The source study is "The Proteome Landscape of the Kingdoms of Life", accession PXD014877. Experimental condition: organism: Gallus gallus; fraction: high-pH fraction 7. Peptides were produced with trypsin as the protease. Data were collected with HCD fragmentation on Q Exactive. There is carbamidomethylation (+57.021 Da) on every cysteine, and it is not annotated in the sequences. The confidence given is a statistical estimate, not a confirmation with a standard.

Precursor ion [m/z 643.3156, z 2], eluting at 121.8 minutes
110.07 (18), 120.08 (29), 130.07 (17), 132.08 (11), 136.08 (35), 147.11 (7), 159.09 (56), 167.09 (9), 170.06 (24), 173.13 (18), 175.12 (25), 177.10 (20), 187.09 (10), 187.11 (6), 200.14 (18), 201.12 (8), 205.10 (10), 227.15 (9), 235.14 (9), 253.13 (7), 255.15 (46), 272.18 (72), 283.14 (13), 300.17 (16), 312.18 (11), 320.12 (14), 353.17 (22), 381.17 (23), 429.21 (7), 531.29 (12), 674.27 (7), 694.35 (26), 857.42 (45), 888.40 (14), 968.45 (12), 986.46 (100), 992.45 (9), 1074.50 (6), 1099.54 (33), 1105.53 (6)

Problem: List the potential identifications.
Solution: WLEYYNLER - near certain

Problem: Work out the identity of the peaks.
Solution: 136.08: immonium Y; 159.09: immonium W; 175.12: y1; 272.18: a2; 300.17: b2; 429.21: b3; 531.29: y4; 694.35: y5; 857.42: y6; 968.45: y7-18; 986.46: y7; 1099.54: y8

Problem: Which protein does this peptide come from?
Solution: Spliceosome associated factor 3, U4/U6 recycling protein (sart3, B3DJT0, Danio rerio), residues 491 to 499 (shared; other genes: 21).

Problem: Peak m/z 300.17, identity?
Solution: You are looking at b2 at m/z 300.17, which corresponds to the first 2 residues (WL), charge 1+.